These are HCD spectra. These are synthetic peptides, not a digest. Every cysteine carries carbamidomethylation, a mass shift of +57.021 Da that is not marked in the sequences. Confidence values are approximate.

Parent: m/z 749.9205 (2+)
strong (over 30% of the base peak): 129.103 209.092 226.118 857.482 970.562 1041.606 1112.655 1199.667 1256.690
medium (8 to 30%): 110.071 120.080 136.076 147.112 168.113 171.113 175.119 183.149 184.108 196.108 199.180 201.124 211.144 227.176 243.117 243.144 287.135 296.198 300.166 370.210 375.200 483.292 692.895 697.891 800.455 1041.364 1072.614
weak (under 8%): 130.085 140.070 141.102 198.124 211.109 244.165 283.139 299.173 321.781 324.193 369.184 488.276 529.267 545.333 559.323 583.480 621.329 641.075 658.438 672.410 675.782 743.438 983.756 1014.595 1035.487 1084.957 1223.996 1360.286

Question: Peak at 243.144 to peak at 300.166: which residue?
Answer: The match is glycine (G): gap 57.022, residue mass 57.021.

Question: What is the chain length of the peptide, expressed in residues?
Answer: Its length is 16 residues.

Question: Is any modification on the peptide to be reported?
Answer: No.

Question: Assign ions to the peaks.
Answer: 175.119: y1; 375.200: y3; 488.276: y4; 559.323: y5; 672.410: y6; 743.438: y7; 800.455: y8; 857.482: y9; 970.562: y10; 1041.606: y11; 1199.667: y13; 1256.690: y14; 692.895: y15^2+; 243.144: b2; 300.166: b3; 529.267: b6; 287.135: y2-NH3; 226.118: b2-NH3; 283.139: b3-NH3; 369.184: b4-H2O; 171.113: internal-LG

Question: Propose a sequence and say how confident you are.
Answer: NKGSAALGGALALAER
Confidence: almost certain

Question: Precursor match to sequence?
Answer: m/z calculated: 749.9204. Resulting error: +0.1 ppm.

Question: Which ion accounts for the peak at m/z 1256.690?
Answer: At m/z 1256.690 the ion is y14, which denotes the last 14 residues (GSAALGGALALAER), charge 1+.

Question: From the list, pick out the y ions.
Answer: y1, y3, y4, y5, y6, y7, y8, y9, y10, y11, y13, y14 and y15.

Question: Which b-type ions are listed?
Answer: b2, b3 and b6.